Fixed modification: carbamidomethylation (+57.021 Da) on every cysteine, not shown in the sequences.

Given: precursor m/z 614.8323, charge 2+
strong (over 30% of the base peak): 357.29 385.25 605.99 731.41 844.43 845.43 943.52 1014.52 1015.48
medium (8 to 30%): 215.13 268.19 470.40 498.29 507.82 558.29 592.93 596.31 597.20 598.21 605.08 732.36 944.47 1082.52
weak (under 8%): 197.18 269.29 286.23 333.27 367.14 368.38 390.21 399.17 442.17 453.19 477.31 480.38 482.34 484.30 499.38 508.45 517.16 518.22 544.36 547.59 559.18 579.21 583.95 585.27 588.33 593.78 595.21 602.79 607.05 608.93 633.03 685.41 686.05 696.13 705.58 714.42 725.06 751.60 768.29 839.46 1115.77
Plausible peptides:
1) ITAVLDPEGWK [near certain]
PTMs: none
Chemical formula: C57H89N13O17
Calculated mass: 1227.6499 Da
Matched intensity: 75%
Bond coverage: 8 of 10
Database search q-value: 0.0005
From protein: lactoylglutathione lyase (KP509_31G063600, A0A8T2QYQ6)
Residues: 259-269
Taxon: Ceratopteris richardii
Residues whose order the peaks leave open: D6-E8
Fragment annotation: 197.18 -> b2-H2O; 215.13 -> b2; 268.19 -> b3-H2O; 286.23 -> b3; 333.27 -> y2; 357.29 -> a4 or y6-H2O²⁺; 367.14 -> b4-H2O; 385.25 -> b4; 390.21 -> y3; 470.40 -> a5; 480.38 -> b5-H2O; 498.29 -> b5; 499.38 -> b5 M+1; 507.82 -> y9²⁺; 558.29 -> y10²⁺; 596.31 -> b6-NH3; 605.99 -> parent-H2O²⁺; 731.41 -> y6; 732.36 -> y6 M+1; 839.46 -> b8; 844.43 -> y7; 845.43 -> y7 M+1; 943.52 -> y8; 944.47 -> y8 M+1; 1014.52 -> y9; 1015.48 -> y9 M+1; 1082.52 -> b10

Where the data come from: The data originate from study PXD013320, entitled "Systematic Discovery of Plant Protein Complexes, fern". organism=Ceratopteris richardii. Recorded for this sample: run type: fraction series; material: frond extract; extract: native extract, size exclusion chromatography. The sample was digested using trypsin. Spectrometer: Orbitrap Fusion. Expect fragment mass errors of up to 0.5 m/z.